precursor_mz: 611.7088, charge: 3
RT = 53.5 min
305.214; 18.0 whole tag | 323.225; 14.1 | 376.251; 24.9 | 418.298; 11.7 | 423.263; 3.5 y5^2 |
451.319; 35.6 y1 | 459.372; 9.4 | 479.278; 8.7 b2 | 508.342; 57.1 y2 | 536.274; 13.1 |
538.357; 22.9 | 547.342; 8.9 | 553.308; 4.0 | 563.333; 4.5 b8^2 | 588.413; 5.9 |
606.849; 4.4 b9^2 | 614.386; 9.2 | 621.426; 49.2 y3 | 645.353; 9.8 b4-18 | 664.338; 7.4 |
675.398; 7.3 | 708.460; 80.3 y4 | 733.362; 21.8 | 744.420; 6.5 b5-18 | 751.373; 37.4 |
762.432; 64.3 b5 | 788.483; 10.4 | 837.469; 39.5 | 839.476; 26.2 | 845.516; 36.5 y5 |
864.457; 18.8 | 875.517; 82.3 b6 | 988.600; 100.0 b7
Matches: {"(+304.21)-SSPSVLIHSLGK(+304.21)": 0.99}
Modified residues: a TMTpro tag on the N-terminus and a TMTpro tag on K12 | Elemental formula: C70[13C]14H143N17[15N]4O23 | Theoretical neutral mass: 1832.1017 Da | Error: +1.6 ppm | Explained intensity: 66% | Backbone bonds with an ion: 8 of 11 | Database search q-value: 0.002 | Protein match: Ankycorbin (RAI14, Q9P0K7) | Position in protein: 411-422 | Taxon: Homo sapiens | Measured neutral mass: 1832.105 Da

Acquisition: Species of origin: Homo sapiens. The sample: run type: fraction series; extract: whole proteome (no phospho-enrichment); tmt channels: vehicle (DMSO) or ALK inhibitor (AL1), monoculture or coculture with fibroblasts, 4 replicates each; fraction: 24. Cleaved with trypsin. The instrument was Q Exactive.